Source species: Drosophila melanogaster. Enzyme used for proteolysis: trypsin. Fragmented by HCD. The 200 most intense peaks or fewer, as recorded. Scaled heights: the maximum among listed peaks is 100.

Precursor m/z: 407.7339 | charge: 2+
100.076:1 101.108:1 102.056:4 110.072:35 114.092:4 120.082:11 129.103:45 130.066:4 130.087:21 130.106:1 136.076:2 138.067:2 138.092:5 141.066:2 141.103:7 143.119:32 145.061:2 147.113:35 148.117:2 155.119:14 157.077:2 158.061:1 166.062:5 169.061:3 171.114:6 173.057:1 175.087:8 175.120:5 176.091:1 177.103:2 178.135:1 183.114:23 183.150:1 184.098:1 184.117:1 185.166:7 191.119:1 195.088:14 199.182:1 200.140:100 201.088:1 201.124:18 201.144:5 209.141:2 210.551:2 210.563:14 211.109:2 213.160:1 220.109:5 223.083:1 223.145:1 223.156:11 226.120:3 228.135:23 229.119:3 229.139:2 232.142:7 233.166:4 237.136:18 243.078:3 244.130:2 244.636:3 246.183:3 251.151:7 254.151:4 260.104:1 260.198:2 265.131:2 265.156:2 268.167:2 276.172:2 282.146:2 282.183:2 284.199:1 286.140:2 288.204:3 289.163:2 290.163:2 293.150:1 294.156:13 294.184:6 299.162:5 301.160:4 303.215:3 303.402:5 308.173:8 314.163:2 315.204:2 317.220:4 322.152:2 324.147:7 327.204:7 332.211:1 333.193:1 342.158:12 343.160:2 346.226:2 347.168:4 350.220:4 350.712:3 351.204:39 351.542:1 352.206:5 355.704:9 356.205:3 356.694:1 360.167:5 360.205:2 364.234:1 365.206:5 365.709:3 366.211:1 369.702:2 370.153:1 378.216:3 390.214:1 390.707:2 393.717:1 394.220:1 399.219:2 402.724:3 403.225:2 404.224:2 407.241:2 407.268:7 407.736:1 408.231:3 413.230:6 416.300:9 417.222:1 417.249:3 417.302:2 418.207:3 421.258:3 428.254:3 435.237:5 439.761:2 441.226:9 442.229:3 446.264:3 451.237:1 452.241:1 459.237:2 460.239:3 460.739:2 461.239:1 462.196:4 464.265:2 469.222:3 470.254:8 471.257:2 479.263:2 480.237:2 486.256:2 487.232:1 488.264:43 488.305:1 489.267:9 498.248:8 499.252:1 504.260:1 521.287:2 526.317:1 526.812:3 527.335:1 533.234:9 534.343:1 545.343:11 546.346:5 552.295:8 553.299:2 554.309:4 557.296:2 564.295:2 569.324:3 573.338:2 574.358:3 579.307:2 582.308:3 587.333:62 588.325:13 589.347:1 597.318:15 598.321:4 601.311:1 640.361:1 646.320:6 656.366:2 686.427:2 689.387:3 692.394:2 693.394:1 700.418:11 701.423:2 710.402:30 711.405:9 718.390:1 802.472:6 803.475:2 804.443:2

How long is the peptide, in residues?
Peptide length = 7 residues.

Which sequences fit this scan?
#1 NLVHGFK, probability 0.99

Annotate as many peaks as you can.
immonium K	101.108
immonium H	110.072
immonium F	120.082
y1-H2O	129.103
y1-NH3	130.087
y1-H2O isotope	130.106
y1	147.113
y1 isotope	148.117
internal-LV-CO	185.166
internal-HG	195.088
a2	200.140
a2 isotope	201.144
internal-VH-CO	209.141
b2-NH3	211.109
internal-LV	213.160
b2	228.135
b2 isotope	229.139
internal-VH	237.136
y4++	244.636
y2-H2O	276.172
internal-VHG	294.156
y2	294.184
b3	327.204
y3-H2O	333.193
internal-HGF	342.158
internal-HGF isotope	343.160
internal-LVH	350.220
y6++	350.712
y3	351.204
y3 isotope	352.206
prec-NH3++	399.219
internal-LVHG	407.241
prec++	407.736
internal-VHGF	441.226
internal-VHGF isotope	442.229
b4	464.265
y4-H2O	470.254
y4-H2O isotope	471.257
y4	488.264
y4 isotope	489.267
b5-NH3	504.260
b5	521.287
y5	587.333
y6	700.418
y6 isotope	701.423

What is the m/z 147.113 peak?
The ion observed at m/z 147.113 is y1. It represents the last residue (K), charge 1+.